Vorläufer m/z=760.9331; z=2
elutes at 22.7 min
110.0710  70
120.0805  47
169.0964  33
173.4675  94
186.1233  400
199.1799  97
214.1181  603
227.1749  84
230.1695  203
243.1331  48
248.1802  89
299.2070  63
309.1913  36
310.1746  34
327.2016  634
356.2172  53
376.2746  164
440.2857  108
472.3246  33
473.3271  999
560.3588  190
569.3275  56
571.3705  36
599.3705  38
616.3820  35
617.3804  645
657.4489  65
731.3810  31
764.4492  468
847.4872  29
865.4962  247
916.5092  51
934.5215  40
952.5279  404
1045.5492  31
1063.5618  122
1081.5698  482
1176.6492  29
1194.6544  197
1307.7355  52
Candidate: NVLIESTFGSPK[TMT6plex], probability 0.90
Share of listed intensity explained: 92%; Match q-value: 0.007; Taxon: Chaetomium thermophilum; Precursor neutral mass: 1519.852 Da; Order not fixed by the main ion series: N1-V2
Interpreted peaks: y1 at 376.2746, y2 at 473.3271, y3 at 560.3588, y4 at 617.3804, y5 at 764.4492, y6 at 865.4962, y7 at 952.5279, y8 at 1081.5698, y9 at 1194.6544, y10 at 1307.7355, b2 at 214.1181, b3 at 327.2016, b4 at 440.2857, b5 at 569.3275, y4-H2O at 599.3705, y6-H2O at 847.4872, y7-H2O at 934.5215, y8-H2O at 1063.5618, y9-H2O at 1176.6492, b3-H2O at 309.1913, b3-NH3 at 310.1746, a2 at 186.1233, a3 at 299.2070, int. LI-CO at 199.1799, int. LI at 227.1749, int. IE at 243.1331, int. LIE at 356.2172, imm F at 120.0805, whole tag at 230.1695

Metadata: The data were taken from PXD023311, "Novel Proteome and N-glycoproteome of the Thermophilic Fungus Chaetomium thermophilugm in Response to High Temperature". Sample source (organism): Thermochaetoides thermophila. Recorded for this sample: strain: CGMCC 3.17990; material: mycelium; medium: CCM medium; time: 3 days growth; temperature: 30, 50 and 55 °C mixed in one TMT set; fraction: 2. The digesting enzyme was trypsin. For these measurements the instrument was Q Exactive Plus and fragmentation was done by HCD.